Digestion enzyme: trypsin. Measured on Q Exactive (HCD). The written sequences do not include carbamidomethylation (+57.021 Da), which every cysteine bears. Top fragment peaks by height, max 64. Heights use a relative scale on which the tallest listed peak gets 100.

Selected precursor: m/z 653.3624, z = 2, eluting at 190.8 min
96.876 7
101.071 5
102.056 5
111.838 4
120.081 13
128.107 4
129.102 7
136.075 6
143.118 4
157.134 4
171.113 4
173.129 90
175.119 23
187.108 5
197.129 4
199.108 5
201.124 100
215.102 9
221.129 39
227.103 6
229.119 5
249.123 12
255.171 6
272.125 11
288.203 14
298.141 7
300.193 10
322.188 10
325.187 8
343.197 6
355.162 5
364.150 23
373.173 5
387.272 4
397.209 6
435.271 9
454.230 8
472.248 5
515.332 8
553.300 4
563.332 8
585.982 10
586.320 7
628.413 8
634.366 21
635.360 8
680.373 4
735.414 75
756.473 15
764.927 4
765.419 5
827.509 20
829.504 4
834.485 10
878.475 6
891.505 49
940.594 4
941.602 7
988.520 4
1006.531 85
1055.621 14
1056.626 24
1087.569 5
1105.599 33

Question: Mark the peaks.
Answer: 175.119 -> y1, 322.188 -> y2, 435.271 -> y3, 563.332 -> y4, 634.366 -> y5, 735.414 -> y6, 834.485 -> y7, 891.505 -> y8, 1006.531 -> y9, 1105.599 -> y10, 553.300 -> y10^2, 201.124 -> b2, 300.193 -> b3, 988.520 -> y9-H2O, 397.209 -> b4-H2O, 454.230 -> b5-H2O, 173.129 -> a2, 187.108 -> int. VD-CO, 215.102 -> int. VD, 272.125 -> int. VDG, 373.173 -> int. DGVT, 101.071 -> Imm-Q, 120.081 -> Imm-F

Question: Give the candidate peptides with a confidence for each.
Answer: SLVDGVTAQLFR
Confidence: 0.99
Likely also present: TFDLAQLQLVR [z=2] - 249.123 -> b2, 364.150 -> b3, 387.272 -> y3, 515.332 -> y4, 628.413 -> y5, 756.473 -> y6, 827.509 -> y7, 940.594 -> y8, 1055.621 -> y9